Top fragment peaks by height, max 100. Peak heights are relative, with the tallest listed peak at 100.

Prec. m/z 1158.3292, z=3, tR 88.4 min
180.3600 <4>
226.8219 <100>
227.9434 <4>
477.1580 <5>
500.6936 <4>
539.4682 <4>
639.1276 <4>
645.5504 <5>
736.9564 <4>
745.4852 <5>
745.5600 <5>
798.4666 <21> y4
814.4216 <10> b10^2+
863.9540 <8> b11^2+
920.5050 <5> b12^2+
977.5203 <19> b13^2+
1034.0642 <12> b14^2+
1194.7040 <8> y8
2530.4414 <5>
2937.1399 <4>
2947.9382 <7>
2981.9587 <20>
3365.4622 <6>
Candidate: [TMTpro]-TGK[TMTpro]DSQSGEEVLNLLVPVSIPYSK[TMTpro]
Chance of being right: 0.90
Lower-ranked matches: nothing close
Elemental formula: C137[13C]21H261N31[15N]6O48 | Monoisotopic mass: 3471.9646 Da | Intensity explained: 31% | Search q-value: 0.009 | Protein: MCP methyl chemotaxis protein (mcp, Q6MKA4) | Residues: 271-294 | Organism: Bdellovibrio bacteriovorus | Precursor neutral mass: 3471.966 Da

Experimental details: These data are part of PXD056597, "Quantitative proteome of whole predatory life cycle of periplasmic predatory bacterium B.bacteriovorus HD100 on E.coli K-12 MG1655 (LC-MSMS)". The sample originates from Bdellovibrio bacteriovorus HD100. Recorded for this sample: strain: HD100 and K-12 MG1655; material: cell pellet; genotype: wild type; medium: Ca/HEPES buffer. Proteins were cut into peptides with trypsin. Instrument: Orbitrap Fusion Lumos.